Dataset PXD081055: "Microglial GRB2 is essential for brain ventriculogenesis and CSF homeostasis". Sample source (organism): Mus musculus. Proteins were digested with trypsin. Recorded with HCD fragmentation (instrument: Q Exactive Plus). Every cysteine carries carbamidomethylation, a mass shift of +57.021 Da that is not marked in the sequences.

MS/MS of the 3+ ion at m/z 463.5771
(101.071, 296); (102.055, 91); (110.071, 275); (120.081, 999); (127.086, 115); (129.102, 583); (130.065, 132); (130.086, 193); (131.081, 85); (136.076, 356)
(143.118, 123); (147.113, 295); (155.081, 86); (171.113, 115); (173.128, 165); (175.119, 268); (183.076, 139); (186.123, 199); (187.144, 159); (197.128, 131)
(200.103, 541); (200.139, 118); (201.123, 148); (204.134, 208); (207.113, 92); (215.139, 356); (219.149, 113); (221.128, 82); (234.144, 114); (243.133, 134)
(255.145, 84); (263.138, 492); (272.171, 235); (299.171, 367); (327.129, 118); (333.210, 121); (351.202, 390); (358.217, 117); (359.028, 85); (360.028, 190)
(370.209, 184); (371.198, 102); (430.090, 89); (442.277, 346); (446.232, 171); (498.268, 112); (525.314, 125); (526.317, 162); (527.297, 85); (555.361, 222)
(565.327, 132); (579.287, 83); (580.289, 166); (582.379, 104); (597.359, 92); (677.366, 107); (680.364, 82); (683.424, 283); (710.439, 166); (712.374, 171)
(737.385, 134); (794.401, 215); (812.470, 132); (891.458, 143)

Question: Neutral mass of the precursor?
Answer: Taking the proton mass 1.00728 off the m/z and then multiplying by 3 gives 1387.709 Da.

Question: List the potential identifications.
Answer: AQVAQPGGDTIFGK (0.99)

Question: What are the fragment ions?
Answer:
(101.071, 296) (Imm-Q); (102.055, 91) (?); (110.071, 275) (?); (120.081, 999) (Imm-F); (127.086, 115) (?); (129.102, 583) (y1-H2O); (130.065, 132) (?); (130.086, 193) (y1-NH3); (131.081, 85) (?); (136.076, 356) (?)
(143.118, 123) (?); (147.113, 295) (y1); (155.081, 86) (?); (171.113, 115) (?); (173.128, 165) (?); (175.119, 268) (?); (183.076, 139) (b2-NH3); (186.123, 199) (y2-H2O); (187.144, 159) (?); (197.128, 131) (?)
(200.103, 541) (b2); (200.139, 118) (?); (201.123, 148) (?); (204.134, 208) (y2); (207.113, 92) (?); (215.139, 356) (?); (219.149, 113) (?); (221.128, 82) (?); (234.144, 114) (?); (243.133, 134) (?)
(255.145, 84) (?); (263.138, 492) (?); (272.171, 235) (?); (299.171, 367) (b3); (327.129, 118) (internal PGGD); (333.210, 121) (?); (351.202, 390) (y3); (358.217, 117) (?); (359.028, 85) (?); (360.028, 190) (?)
(370.209, 184) (b4); (371.198, 102) (?); (430.090, 89) (?); (442.277, 346) (?); (446.232, 171) (y9^2); (498.268, 112) (b5); (525.314, 125) (?); (526.317, 162) (?); (527.297, 85) (?); (555.361, 222) (?)
(565.327, 132) (y5); (579.287, 83) (?); (580.289, 166) (?); (582.379, 104) (?); (597.359, 92) (?); (677.366, 107) (?); (680.364, 82) (y6); (683.424, 283) (?); (710.439, 166) (?); (712.374, 171) (?)
(737.385, 134) (y7); (794.401, 215) (y8); (812.470, 132) (?); (891.458, 143) (y9)